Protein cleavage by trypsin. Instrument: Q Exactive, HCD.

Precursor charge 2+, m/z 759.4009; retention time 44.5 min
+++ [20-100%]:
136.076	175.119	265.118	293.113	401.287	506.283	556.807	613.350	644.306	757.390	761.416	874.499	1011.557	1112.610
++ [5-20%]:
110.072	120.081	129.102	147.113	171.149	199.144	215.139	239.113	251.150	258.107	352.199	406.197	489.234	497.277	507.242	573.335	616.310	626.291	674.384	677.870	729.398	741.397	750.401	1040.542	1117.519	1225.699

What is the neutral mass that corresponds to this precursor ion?
Neutral mass = 2 × (m/z − 1.00728) = 1516.787 Da.

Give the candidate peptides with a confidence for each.
  YELTHLSTGDLLR (prob. 0.99)

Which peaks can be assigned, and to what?
imm(H) 110.072
imm(Y) 136.076
y(1) 175.119
int LT 215.139
int TH 239.113
int HL 251.150
a(2) 265.118
b(2) 293.113
int LTH 352.199
y(3) 401.287
b(3) 406.197
b(4)-H2O 489.234
y(9)-H2O++ 497.277
y(9)++ 506.283
b(4) 507.242
y(10)++ 556.807
y(5) 573.335
y(11)++ 613.350
a(5) 616.310
b(5)-H2O 626.291
b(5) 644.306
y(6) 674.384
y(12)++ 677.870
a(6) 729.398
parent-H2O++ 750.401
b(6) 757.390
y(7) 761.416
y(8) 874.499
y(9) 1011.557
y(10) 1112.610
b(10) 1117.519
y(11) 1225.699

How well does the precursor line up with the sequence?
Compared with the calculated m/z (759.4016), the error amounts to -0.9 ppm.

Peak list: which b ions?
b2, b3, b4, b5, b6 and b10.

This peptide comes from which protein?
Adenylate kinase (PSYICH_LOCUS9274, A0A9P0GFB1), residues 158 to 170.

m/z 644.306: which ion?
For m/z 644.306, the assignment is b(5): the first 5 residues (YELTH), charge 1+.